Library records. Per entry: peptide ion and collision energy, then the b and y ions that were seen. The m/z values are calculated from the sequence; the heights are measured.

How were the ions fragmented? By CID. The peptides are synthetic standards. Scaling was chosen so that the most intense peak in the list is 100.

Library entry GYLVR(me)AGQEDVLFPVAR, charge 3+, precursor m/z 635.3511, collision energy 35
221.092	2	b2+
295.176	3	y5++
334.176	2	b3+
345.224	1	y3+
351.719	3	y6++
430.243	2	b8++
433.245	1	b4+
442.277	63	y4+
494.764	5	b9++
523.287	2	y9++
552.278	30	b10++
587.317	12	y10++
589.346	75	y5+
601.812	100	b11++
603.361	6	b5+
615.828	2	y11++
651.346	1	y12++
658.354	73	b12++
674.398	1	b6+
702.430	61	y6+
731.420	41	b7+
736.404	5	y13++
785.939	4	y14++
801.498	6	y7+
829.949	1	b15++
842.481	7	y15++
859.478	3	b8+
865.467	2	b16++
916.525	4	y8+
988.521	1	b9+
1045.568	1	y9+
1103.548	4	b10+
1202.616	4	b11+
1315.700	2	b12+

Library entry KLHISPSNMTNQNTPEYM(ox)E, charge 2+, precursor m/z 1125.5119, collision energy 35
379.245	3	b3+
458.159	12	y3+
492.329	16	b4+
555.292	1	b10++
579.361	19	b5+
676.414	2	b6+
684.255	100	y5+
763.446	3	b7+
783.888	5	b14++
785.302	17	y6+
832.415	3	b15++
877.489	12	b8+
896.936	19	b16++
899.345	7	y7+
978.468	42	b17++
1004.922	1	y17++
1008.530	19	b9+
1027.404	6	y8+
1051.985	90	b18++
1061.464	17	y18++
1109.577	12	b10+

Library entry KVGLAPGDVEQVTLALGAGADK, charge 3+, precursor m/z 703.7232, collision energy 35
228.171	1	b2+
262.140	7	y2+
312.197	1	b7++
333.177	9	y3+
390.198	22	y4+
398.276	13	b4+
408.235	2	y9++
458.759	4	y10++
461.235	24	y5+
469.313	27	b5+
483.766	3	b10++
508.293	5	y11++
518.257	85	y6+
547.796	7	b11++
566.366	4	b6+
572.322	6	y12++
597.330	18	b12++
623.388	10	b7+
631.341	37	y7+
636.843	7	y13++
647.854	23	b13++
686.378	36	y14++
738.414	6	b8+
739.914	43	b15++
772.402	2	y16++
796.456	100	b16++
815.462	14	y9+
820.928	6	y17++
824.967	38	b17++
837.483	4	b9+
856.447	7	y18++
860.486	47	b18++
888.996	33	b19++
912.989	4	y19++
916.510	28	y10+
924.515	35	b20++
941.499	11	y20++
966.525	5	b10+
982.028	17	b21++
991.034	5	y21++
1015.578	3	y11+
1094.584	2	b11+
1193.652	3	b12+
1294.700	1	b13+

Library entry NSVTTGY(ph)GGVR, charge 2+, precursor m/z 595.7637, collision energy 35
202.082	5	b2+
274.187	2	y2+
301.151	28	b3+
331.209	2	y3+
388.230	10	y4+
402.198	14	b4+
445.692	3	y8++
495.226	8	y9++
503.246	4	b5+
538.742	5	y10++
560.267	3	b6+
631.260	6	y5+
688.281	37	y6+
789.329	40	y7+
803.297	3	b7+
890.377	100	y8+
917.340	2	b9+
989.445	17	y9+
1016.408	2	b10+

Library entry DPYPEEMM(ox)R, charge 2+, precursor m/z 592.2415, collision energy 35
213.087	4	b2+
376.150	35	b3+
404.670	15	y6++
453.195	4	y3+
473.203	1	b4+
486.202	86	y7++
534.728	4	y8++
582.237	3	y4+
711.280	5	y5+
731.288	2	b6+
808.333	100	y6+
971.396	6	y7+

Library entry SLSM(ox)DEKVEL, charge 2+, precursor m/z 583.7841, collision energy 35
201.123	4	b2+
261.145	8	y2+
288.155	2	b3+
360.213	2	y3+
404.181	2	b7++
435.191	2	b4+
440.210	6	y7++
453.715	6	b8++
483.726	34	y8++
488.308	5	y4+
518.237	100	b9++
540.268	4	y9++
550.218	3	b5+
617.350	3	y5+
679.260	7	b6+
732.377	6	y6+
807.355	8	b7+
879.413	3	y7+
906.424	37	b8+
966.445	14	y8+
1035.466	24	b9+

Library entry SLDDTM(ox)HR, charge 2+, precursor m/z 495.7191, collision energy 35
175.119	21	y1+
201.123	29	b2+
280.634	4	y4++
312.178	25	y2+
316.150	17	b3+
338.148	12	y5++
395.661	100	y6++
408.663	12	b7++
431.177	29	b4+
452.203	29	y7++
459.213	29	y3+
532.225	12	b5+
560.261	46	y4+
675.288	38	y5+
679.260	42	b6+
790.315	88	y6+
816.319	12	b7+

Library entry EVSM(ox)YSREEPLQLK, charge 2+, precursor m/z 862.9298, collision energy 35
260.197	6	y2+
388.255	6	y3+
501.340	5	y4+
564.237	3	b9++
598.392	79	y5+
612.764	5	b10++
631.841	3	y10++
669.306	8	b11++
705.358	5	y11++
713.281	3	b6+
727.435	11	y6+
733.335	21	b12++
748.874	24	y12++
789.877	22	b13++
798.409	36	y13++
869.382	3	b7+
998.425	17	b8+
1012.579	3	y8+
1099.611	14	y9+
1127.467	100	b9+
1262.674	5	y10+
1337.604	19	b11+
1465.663	30	b12+
1496.741	3	y12+
1578.747	13	b13+

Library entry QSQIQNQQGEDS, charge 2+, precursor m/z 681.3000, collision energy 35
221.077	9	y2+
344.156	4	b3+
407.141	11	y4+
457.241	3	b4+
535.199	23	y5+
585.299	49	b5+
663.258	100	y6+
777.301	18	y7+
827.401	16	b7+
905.360	7	y8+
955.459	18	b8+
1012.481	8	b9+
1018.444	2	y9+
1141.523	11	b10+
1146.502	1	y10+

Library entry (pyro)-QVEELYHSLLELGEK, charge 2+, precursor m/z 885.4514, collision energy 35
276.155	1	y2+
333.177	14	y3+
340.150	9	b3+
441.703	3	b7++
446.261	28	y4+
469.193	48	b4+
513.285	7	y9++
575.304	17	y5+
582.277	31	b5+
594.817	8	y10++
651.359	14	y11++
688.388	22	y6+
715.880	13	y12++
745.340	7	b6+
747.877	1	b13++
780.401	7	y13++
801.472	19	y7+
888.504	8	y8+
969.431	17	b8+
1025.563	100	y9+
1082.515	11	b9+
1188.626	63	y10+
1195.599	21	b10+
1301.710	9	y11+
1324.642	35	b11+
1430.753	2	y12+
1437.726	16	b12+
1494.747	6	b13+
1623.790	11	b14+

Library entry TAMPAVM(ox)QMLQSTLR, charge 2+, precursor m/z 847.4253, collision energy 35
288.203	3	y2+
304.133	2	b3+
389.251	7	y3+
401.185	1	b4+
424.737	2	y7++
472.222	3	b5+
476.283	32	y4+
562.284	2	y9++
571.291	9	b6+
604.341	29	y5+
611.818	2	y10++
647.336	2	y11++
695.863	100	y12++
717.425	19	y6+
718.326	9	b7+
761.383	50	y13++
796.901	3	y14++
976.524	10	y8+
977.425	14	b9+
1090.509	15	b10+
1123.560	27	y9+
1218.568	20	b11+
1222.628	10	y10+
1293.665	3	y11+
1305.600	6	b12+
1390.718	13	y12+
1406.648	3	b13+
1519.732	5	b14+

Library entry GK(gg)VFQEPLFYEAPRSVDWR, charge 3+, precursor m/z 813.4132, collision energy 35
300.167	4	b2+
361.198	43	y2+
399.235	10	b3+
493.762	2	y8++
546.303	6	b4+
639.815	3	y10++
674.362	5	b5+
713.349	2	y11++
769.891	2	y12++
803.405	5	b6+
818.427	6	y6+
882.939	11	y14++
946.968	10	y15++
1013.541	1	b8+
1020.502	100	y16++
1039.521	39	b17++
1070.036	26	y17++
1160.610	2	b9+
1452.716	2	b11+
1523.753	1	b12+

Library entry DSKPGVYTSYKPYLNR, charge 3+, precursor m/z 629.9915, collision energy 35
331.685	3	y5++
520.780	2	y8++
565.309	2	y4+
584.304	1	b6+
652.835	4	y10++
662.362	28	y5+
702.370	2	y11++
730.880	4	y12++
779.407	100	y13++
790.457	3	y6+
843.454	4	y14++
935.447	1	b9+
953.520	2	y7+
1040.552	1	y8+
1098.510	3	b10+